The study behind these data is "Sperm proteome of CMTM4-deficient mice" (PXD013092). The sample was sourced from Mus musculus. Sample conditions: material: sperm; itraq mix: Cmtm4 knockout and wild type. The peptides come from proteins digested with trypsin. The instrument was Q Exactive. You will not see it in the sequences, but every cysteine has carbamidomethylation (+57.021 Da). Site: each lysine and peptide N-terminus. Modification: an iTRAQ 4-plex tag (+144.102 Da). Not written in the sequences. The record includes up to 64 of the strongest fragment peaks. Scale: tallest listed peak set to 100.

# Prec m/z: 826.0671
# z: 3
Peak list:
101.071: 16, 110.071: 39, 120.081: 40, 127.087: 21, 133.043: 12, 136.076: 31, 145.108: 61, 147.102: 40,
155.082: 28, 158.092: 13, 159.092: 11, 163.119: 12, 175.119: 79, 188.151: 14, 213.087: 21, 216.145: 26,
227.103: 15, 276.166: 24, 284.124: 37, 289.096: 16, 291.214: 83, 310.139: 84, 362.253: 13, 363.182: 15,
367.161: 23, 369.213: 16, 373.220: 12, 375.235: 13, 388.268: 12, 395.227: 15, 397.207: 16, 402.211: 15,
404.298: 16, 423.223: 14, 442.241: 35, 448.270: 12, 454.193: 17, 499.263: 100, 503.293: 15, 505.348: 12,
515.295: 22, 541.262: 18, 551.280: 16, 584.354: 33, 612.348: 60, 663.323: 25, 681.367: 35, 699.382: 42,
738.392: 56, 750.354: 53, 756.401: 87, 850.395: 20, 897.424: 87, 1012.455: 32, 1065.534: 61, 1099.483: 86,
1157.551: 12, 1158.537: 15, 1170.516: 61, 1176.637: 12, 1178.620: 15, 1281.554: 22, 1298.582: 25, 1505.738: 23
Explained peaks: 175.119 -> y1 +R, 276.166 -> y2 +T, 375.235 -> y3 +V, 503.293 -> y4 +Q, 663.323 -> y5 +C, 750.354 -> y6 +S, 897.424 -> y7 +F, 1012.455 -> y8 +D, 1099.483 -> y9 +S, 1170.516 -> y10 +A, 1298.582 -> y11 +Q, 216.145 -> b1 +A, 442.241 -> b3 +PE, 499.263 -> b4 +G, 612.348 -> b5 +I, 699.382 -> b6 +S, 756.401 -> b7 +G, 1065.534 -> b10 +PPD, 1178.620 -> b11 +I, 158.092 -> y1-NH3, 1281.554 -> y11-NH3, 681.367 -> b6-H2O, 738.392 -> b7-H2O, 188.151 -> a1, 584.354 -> a5, 127.087 -> GP-CO internal, 155.082 -> GP internal, 213.087 -> PD internal, 227.103 -> PE internal, 284.124 -> PEG internal, 289.096 -> CQ internal, 310.139 -> PPD internal, 367.161 -> GPPD internal, 397.207 -> PEGI internal, 423.223 -> PPDI internal, 541.262 -> PEGISG internal, 551.280 -> PPDIQ internal, 101.071 -> immonium Q, 120.081 -> immonium F, 133.043 -> immonium C(cam), 145.108 -> whole tag
Peptide call: APEGISGPPDIQASDFSCQVTR
How sure: 99%
Next best: none close
Modified residues: only the fixed ones
Monoisotopic mass: 2475.1822 Da
Precursor error: -1.1 ppm
Cleavages seen: 18 of 21
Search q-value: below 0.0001
Measured neutral mass: 2475.179 Da
Residues whose order the peaks leave open: P2-E3, P8-D10